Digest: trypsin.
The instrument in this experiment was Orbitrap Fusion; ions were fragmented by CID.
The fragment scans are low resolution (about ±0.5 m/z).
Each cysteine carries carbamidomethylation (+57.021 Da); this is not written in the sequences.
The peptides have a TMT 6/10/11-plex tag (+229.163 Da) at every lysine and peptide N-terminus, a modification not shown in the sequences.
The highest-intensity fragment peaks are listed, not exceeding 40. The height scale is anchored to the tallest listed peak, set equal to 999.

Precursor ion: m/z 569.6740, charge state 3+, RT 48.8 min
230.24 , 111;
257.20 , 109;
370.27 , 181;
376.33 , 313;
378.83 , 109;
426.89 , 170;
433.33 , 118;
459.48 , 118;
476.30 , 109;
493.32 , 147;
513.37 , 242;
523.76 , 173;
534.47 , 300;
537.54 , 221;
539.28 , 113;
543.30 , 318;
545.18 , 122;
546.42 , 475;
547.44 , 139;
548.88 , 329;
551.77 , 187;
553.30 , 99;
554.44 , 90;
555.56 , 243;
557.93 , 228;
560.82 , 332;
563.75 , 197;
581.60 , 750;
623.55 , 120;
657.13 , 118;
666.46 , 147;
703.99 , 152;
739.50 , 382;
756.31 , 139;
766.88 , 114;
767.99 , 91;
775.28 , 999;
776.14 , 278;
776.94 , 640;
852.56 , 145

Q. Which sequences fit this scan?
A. ACKVEDLGK (high, 99%)

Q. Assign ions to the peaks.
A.
m/z 581.60: b6++
m/z 546.42: y3
m/z 376.33: y1
m/z 563.75: precursor-H2O+++
m/z 523.76: b5++
m/z 703.99: y8++
m/z 666.46: b8++
m/z 547.44: y3 iso1
m/z 459.48: b4++
m/z 433.33: y2

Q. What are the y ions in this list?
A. y1, y2, y3 and y8.